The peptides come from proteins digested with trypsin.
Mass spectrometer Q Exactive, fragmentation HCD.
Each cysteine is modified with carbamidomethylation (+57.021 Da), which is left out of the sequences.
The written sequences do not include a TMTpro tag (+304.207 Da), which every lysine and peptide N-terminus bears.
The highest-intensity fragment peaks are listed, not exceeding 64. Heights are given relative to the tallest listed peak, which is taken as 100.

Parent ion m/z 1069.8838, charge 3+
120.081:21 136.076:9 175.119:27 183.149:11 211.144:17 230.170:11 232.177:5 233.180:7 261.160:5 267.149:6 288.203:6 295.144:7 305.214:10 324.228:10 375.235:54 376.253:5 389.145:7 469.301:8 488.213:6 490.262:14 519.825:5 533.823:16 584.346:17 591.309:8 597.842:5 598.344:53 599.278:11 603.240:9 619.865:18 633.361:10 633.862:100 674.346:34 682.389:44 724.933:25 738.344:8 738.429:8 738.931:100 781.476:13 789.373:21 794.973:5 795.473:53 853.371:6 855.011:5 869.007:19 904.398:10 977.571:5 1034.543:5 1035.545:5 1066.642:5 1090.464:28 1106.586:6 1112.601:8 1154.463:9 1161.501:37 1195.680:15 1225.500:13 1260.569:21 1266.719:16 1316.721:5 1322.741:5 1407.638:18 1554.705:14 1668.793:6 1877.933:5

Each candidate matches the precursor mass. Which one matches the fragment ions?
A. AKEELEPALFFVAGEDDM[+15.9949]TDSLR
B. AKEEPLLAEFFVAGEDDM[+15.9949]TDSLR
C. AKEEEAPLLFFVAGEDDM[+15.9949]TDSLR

C. Tally of matched b and y ions: 16 for A, 15 for B and 21 for C.

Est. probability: 99%
Labelled peaks: 120.081 F immonium | 175.119 y1 | 183.149 PL-CO internal | 211.144 PL internal | 261.160 LF internal | 267.149 FF-CO internal | 288.203 y2 | 295.144 FF internal | 305.214 tag ion | 324.228 PLL internal | 375.235 y3 | 376.253 b1 | 469.301 b3++ | 490.262 y4 | 533.823 b4++ | 591.309 y5 | 598.344 b5++ | 633.862 b6++ | 674.346 y6-CH4SO | 682.389 b7++ | 738.344 y6 | 738.931 b8++ | 789.373 y7-CH4SO | 795.473 b9++ | 853.371 y7 | 869.007 b10++ | 904.398 y8-CH4SO | 1066.642 b4 | 1090.464 y10-CH4SO | 1154.463 y10 | 1161.501 y11-CH4SO | 1195.680 b5 | 1225.500 y11 | 1260.569 y12-CH4SO | 1266.719 b6 | 1407.638 y13-CH4SO | 1554.705 y14-CH4SO | 1877.933 y17-CH4SO